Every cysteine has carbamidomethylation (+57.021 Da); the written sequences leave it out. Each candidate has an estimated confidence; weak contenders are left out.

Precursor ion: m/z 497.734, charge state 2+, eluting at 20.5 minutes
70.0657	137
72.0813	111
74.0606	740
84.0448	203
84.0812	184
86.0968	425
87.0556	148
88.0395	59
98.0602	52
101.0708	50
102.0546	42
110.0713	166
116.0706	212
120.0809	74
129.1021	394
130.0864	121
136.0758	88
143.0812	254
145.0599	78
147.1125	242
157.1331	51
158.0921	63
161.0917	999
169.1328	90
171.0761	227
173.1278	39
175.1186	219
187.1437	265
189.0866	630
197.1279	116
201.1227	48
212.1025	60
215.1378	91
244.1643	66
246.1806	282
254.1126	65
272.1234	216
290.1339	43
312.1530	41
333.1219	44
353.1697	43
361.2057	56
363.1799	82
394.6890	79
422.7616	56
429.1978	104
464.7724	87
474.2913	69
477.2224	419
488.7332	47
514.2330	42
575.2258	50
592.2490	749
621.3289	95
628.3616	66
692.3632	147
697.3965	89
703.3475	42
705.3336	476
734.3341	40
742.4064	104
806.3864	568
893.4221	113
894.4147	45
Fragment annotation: 161.0917 (a2) | 592.2490 (y5) | 74.0606 (a1) | 189.0866 (b2) | 806.3864 (y7) | 705.3336 (y6) | 86.0968 (imm(L/I)) | 477.2224 (y4) | 187.1437 (internal TL-CO) | 171.0761 (b2-H2O) | 175.1186 (y1) | 272.1234 (b3-H2O) | 87.0556 (imm(N)) | 197.1279 (internal TL-H2O) | 215.1378 (internal TL) | 363.1799 (y3) | 394.6890 (y7-H2O++) | 158.0921 (y1-NH3) | 88.0395 (imm(D)) | 575.2258 (y5-NH3) | 488.7332 (prec-H2O++) | 353.1697 (y6++) | 290.1339 (b3)
Peptide: TSTLDNGMR
Reliability: 0.99
Share of listed intensity explained: 61% | Organism: Nasonia vitripennis | Neutral mass: 993.453 Da | Order not fixed by the main ion series: T1-S2, G7-M8
Likely interfering peptide: TSNAM[Oxidation]LDVK/2 at m/z 497.75, with 147.1125 (y1) | 246.1806 (y2) | 361.2057 (y3) | 474.2913 (y4) | 621.3289 (y5) | 692.3632 (y6)

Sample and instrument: The biological material was derived from Nasonia vitripennis. The proteins had been digested by trypsin. The experiment used Q Exactive HF as its mass spectrometer.